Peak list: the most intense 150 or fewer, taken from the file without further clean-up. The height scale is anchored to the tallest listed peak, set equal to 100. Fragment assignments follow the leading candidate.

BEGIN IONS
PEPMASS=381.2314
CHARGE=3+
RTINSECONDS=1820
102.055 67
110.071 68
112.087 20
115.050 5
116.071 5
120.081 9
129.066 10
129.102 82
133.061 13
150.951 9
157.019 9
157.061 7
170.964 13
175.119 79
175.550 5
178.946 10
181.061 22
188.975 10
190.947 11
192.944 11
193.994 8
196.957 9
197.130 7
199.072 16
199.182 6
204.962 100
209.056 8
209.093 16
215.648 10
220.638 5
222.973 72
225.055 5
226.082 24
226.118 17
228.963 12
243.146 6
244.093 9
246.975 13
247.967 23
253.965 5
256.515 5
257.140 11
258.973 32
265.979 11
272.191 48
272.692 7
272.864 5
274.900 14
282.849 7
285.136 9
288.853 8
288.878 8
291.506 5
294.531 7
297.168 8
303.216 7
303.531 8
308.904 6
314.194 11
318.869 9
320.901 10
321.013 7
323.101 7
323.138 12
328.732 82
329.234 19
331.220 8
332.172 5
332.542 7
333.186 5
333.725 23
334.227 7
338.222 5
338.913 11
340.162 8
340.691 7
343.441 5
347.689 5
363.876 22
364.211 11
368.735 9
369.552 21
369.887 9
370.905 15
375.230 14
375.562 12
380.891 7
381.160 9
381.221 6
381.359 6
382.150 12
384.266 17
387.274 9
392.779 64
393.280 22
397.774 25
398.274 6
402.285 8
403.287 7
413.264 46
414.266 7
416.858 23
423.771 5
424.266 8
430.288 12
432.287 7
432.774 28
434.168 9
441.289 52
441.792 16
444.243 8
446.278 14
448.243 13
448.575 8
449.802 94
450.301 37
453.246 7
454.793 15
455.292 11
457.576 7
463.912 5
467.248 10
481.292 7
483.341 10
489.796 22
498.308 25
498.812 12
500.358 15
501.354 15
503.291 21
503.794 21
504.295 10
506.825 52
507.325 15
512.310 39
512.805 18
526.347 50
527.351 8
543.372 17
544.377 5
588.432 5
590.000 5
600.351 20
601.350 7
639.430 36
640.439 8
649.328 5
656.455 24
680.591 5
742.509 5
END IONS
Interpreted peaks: 102.055 [a1+] | 112.087 [Imm-R-NH3] | 175.119 [y1+] | 215.648 [y3++] | 226.082 [b2-H2O+] | 244.093 [b2+] | 272.191 [y4++] | 272.692 [y4++ 13C] | 314.194 [y2-NH3+] | 328.732 [y5++] | 329.234 [y5++ 13C] | 331.220 [y2+] | 375.230 [precursor-H2O+++] | 375.562 [precursor-H2O+++ 13C] | 384.266 [y6-NH3++] | 392.779 [y6++] | 393.280 [y6++ 13C] | 413.264 [y3-NH3+] | 414.266 [y3-NH3+ 13C] | 430.288 [y3+] | 441.289 [y7-NH3++] | 441.792 [y7-NH3++ 13C] | 449.802 [y7++] | 450.301 [y7++ 13C] | 498.308 [y8-NH3++] | 498.812 [y8-NH3++ 13C] | 506.825 [y8++] | 507.325 [y8++ 13C] | 526.347 [y4-NH3+] | 527.351 [y4-NH3+ 13C] | 543.372 [y4+] | 544.377 [y4+ 13C] | 639.430 [y5-NH3+] | 640.439 [y5-NH3+ 13C] | 656.455 [y5+]
Ranking:
1) ENNKLIVRR [0.99]
Elemental formula: C48H88N18O14 | Calculated mass: 1140.6727 Da | Mass error: -0.3 ppm | Backbone bonds with an ion: 8 of 8 | Neutral mass: 1140.672 Da | Order not fixed by the main ion series: none

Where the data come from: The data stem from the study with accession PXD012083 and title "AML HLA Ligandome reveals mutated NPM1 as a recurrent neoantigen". Source organism: Homo sapiens. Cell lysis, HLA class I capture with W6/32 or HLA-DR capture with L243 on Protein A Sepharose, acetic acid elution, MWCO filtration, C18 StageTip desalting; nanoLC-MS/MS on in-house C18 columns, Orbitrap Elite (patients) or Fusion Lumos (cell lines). Data were acquired on peptides that had not been treated with a protease. Note that fragmentation was by HCD.